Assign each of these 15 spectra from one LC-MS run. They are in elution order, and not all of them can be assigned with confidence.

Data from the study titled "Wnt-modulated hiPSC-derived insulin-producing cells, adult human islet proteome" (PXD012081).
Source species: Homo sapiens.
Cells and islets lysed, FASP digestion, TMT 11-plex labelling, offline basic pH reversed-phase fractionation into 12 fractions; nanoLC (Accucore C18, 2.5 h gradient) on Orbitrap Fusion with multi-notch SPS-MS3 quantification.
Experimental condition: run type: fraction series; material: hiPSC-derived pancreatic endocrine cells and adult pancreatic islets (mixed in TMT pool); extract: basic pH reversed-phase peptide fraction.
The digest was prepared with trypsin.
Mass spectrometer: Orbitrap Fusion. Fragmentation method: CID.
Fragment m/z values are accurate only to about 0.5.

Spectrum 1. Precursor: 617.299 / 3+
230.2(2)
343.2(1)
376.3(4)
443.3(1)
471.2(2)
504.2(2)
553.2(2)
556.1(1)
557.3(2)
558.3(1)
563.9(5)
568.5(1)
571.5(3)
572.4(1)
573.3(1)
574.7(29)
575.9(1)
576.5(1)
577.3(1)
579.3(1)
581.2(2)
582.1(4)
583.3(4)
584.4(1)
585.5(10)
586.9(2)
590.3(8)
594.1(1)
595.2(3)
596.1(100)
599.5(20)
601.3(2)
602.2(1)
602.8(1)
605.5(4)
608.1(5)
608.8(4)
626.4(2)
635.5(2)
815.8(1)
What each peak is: none
Call: no reliable match
Precursor neutral mass: 1848.875 Da

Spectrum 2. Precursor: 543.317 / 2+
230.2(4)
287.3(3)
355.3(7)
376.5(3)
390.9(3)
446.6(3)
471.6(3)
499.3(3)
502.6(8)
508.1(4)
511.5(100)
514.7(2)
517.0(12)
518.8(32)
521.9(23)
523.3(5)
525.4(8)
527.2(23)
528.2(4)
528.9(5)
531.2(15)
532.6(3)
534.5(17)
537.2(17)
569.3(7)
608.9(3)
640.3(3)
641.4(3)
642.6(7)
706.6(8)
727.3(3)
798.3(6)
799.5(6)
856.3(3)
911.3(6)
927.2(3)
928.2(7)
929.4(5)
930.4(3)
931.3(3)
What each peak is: 499.3 y5-H2O; 517.0 y5; 534.5 parent-H2O^2; 569.3 b3; 640.3 b4; 798.3 b6; 911.3 b7
Call: (tmt)-THTATGIR
Confidence: 55%
Also possible: other [45%]
Precursor neutral mass: 1084.619 Da

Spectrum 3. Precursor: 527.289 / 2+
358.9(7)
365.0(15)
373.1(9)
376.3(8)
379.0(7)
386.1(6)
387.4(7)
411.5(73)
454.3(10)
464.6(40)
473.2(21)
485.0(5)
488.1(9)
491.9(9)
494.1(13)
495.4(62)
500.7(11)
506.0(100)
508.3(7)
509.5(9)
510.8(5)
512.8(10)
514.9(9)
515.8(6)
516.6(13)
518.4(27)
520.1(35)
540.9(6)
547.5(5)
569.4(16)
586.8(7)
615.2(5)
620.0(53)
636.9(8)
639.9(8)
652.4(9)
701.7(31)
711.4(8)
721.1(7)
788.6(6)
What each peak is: none
Call: not identified
Precursor neutral mass: 1052.563 Da

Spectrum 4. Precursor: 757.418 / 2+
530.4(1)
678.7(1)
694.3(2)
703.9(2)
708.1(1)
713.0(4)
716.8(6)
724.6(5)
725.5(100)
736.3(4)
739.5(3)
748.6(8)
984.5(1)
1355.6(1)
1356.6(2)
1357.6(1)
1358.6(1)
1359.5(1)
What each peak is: 530.4 b3; 724.6 b6-NH3; 748.6 parent-H2O^2
Call: (tmt)-RSGGGPLEDLQR
Confidence: 60%
Also possible: other [40%]
Precursor neutral mass: 1512.821 Da

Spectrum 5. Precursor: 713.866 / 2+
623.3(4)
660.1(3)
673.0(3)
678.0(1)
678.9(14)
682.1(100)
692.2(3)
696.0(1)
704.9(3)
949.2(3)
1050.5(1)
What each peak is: 660.1 y6-H2O; 704.9 parent-H2O^2; 949.2 y9
Call: (tmt)-M(ox)TPSSMLTTGR
Confidence: 90%
Modifications: a TMT 6/10/11-plex tag on the N-terminus and oxidation on M1
Formula: C55[13C]4H104N15[15N]O20S2
Theoretical neutral mass: 1425.7159 Da
Bonds covered: 1 of 10
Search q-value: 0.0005
Source protein: Dual specificity protein phosphatase 12 (DUSP12, Q9UNI6)
Precursor neutral mass: 1425.717 Da

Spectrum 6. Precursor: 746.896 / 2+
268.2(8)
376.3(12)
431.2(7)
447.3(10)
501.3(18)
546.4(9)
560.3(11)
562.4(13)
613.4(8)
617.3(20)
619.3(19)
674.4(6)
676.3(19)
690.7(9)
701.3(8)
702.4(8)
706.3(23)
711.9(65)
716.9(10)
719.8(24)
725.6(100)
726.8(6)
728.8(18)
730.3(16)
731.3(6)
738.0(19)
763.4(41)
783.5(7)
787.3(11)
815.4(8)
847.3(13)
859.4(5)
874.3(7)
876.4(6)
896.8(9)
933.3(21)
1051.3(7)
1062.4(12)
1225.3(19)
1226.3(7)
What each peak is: 376.3 y1; 619.3 y4; 674.4 b5; 706.3 y5; 738.0 parent-H2O^2; 787.3 b6; 874.3 b7
Call: (ac)-M(ox)NQELLSVGSK(tmt)
Confidence: 25%
Also possible: (tmt)-TSDDEVGSPK(tmt) [5%]; other [70%]
Different peptides fit this precursor.
Precursor neutral mass: 1491.777 Da

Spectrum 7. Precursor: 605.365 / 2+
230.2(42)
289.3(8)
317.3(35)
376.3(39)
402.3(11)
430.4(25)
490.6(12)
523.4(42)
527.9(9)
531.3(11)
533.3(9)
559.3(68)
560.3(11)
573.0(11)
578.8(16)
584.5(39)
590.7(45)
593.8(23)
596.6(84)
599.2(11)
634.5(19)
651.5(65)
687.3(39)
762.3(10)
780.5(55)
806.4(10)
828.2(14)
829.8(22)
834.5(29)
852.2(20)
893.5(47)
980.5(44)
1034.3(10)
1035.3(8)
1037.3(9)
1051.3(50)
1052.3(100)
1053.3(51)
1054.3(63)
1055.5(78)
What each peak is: 376.3 y1; 402.3 a2; 430.4 b2; 523.4 y2; 531.3 a3; 559.3 b3; 560.3 b3 isotope; 596.6 parent-H2O^2; 651.5 y4; 687.3 b5; 762.3 y5-H2O; 780.5 y5; 834.5 b6
Call: (tmt)-LSEAGFK(tmt)
Confidence: 30%
Also possible: (tmt)-SLEAGFK(tmt) [15%]; other [55%]
The peaks leave doubt about the order of one residue pair.
Precursor neutral mass: 1208.715 Da

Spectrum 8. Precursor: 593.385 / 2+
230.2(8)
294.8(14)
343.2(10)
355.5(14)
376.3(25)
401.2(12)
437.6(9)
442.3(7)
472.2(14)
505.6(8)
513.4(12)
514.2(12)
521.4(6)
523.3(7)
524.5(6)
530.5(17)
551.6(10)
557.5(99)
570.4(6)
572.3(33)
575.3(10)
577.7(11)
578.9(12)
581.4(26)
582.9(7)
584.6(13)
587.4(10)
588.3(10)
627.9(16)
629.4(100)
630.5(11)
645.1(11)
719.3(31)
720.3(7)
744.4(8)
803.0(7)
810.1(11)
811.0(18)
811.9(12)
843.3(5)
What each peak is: 343.2 b1; 376.3 y1; 442.3 b2; 557.5 b3; 584.6 parent-H2O^2; 629.4 y4; 630.5 y4 isotope; 744.4 y5
Call: (tmt)-LVDPGVK(tmt)
Confidence: 55%
Also possible: other [45%]
Precursor neutral mass: 1184.755 Da

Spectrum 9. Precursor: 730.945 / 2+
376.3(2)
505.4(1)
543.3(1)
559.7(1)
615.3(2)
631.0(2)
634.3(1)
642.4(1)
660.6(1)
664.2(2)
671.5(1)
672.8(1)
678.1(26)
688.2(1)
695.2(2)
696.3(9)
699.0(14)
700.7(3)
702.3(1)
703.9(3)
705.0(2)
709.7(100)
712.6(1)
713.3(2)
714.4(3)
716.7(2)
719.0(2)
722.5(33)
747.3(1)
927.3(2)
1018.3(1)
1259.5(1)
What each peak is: none
Call: no reliable match
Precursor neutral mass: 1459.875 Da

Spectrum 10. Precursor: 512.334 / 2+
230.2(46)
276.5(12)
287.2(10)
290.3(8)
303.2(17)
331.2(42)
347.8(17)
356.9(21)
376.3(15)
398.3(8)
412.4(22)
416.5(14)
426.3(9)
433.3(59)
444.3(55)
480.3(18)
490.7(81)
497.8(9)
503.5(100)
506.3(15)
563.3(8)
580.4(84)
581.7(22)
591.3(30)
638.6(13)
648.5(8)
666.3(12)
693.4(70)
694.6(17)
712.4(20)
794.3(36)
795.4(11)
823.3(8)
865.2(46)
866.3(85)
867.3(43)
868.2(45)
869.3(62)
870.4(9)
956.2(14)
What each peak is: none
Call: unassigned
Precursor neutral mass: 1022.653 Da

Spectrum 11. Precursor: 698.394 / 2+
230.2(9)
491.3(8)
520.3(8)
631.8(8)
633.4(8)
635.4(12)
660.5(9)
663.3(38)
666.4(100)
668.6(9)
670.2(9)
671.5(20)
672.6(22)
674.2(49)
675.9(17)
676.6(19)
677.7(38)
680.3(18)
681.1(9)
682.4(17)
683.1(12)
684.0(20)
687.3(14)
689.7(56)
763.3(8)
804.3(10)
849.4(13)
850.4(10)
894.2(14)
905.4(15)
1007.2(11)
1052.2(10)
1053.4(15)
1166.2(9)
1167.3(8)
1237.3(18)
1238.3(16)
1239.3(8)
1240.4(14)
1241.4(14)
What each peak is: 491.3 b2; 689.7 parent-H2O^2; 804.3 y8; 894.2 b7; 905.4 y9; 1007.2 b8; 1052.2 y10
Call: (tmt)-NFTGSSALLTR
Confidence: 75%
Also possible: other [25%]
Precursor neutral mass: 1394.773 Da

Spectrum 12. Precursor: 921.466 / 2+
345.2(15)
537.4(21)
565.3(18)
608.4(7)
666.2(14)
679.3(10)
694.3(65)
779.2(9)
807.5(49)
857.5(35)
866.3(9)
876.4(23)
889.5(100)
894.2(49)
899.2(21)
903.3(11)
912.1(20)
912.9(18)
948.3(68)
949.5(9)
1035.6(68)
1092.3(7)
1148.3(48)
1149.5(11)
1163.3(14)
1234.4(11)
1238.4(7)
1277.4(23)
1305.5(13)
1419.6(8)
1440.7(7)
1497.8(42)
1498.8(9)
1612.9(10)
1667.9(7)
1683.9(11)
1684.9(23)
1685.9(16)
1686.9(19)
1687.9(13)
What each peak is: none
Call: unassigned
Precursor neutral mass: 1840.917 Da

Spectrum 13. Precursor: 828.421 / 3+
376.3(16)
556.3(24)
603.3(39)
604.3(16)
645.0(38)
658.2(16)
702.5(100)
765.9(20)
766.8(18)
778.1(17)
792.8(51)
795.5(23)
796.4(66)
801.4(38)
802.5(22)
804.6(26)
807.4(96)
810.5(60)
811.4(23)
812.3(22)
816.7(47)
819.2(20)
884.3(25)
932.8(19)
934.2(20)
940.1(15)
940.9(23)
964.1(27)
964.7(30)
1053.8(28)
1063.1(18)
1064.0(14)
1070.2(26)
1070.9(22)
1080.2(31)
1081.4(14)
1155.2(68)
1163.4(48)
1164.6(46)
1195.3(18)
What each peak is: 556.3 b3; 645.0 b7^2; 702.5 b8^2; 804.6 y7; 816.7 b5; 964.7 y14^2; 1070.9 y16^2; 1155.2 b16^2
Call: (tmt)-NPDFLK(tmt)DDFEGQLESDR
Confidence: 90%
Modifications: a TMT 6/10/11-plex tag on the N-terminus and a TMT 6/10/11-plex tag on K6
Formula: C103[13C]8H169N25[15N]2O37
Theoretical neutral mass: 2482.2382 Da
Bonds covered: 7 of 16
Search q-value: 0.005
Source protein: Reelin (RELN, P78509)
Precursor neutral mass: 2482.241 Da

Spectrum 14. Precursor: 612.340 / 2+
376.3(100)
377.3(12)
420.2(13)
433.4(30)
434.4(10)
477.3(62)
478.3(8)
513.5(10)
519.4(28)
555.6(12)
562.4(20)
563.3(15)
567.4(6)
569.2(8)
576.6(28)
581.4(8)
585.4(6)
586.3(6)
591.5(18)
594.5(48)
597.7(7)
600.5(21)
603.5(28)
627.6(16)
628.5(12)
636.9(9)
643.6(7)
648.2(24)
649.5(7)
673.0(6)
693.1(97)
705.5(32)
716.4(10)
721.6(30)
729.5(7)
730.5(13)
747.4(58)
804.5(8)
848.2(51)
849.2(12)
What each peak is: none
Call: not identified
Precursor neutral mass: 1222.665 Da

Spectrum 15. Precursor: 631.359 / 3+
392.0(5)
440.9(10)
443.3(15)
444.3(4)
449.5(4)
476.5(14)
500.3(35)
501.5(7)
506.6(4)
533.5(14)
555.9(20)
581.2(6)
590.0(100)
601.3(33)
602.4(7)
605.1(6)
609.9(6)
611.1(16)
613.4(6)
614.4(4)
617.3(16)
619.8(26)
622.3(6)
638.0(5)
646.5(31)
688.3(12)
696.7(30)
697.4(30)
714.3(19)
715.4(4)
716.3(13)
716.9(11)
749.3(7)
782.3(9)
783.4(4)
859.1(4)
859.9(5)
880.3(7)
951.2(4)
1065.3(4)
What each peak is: none
Call: no peptide assigned
Precursor neutral mass: 1891.055 Da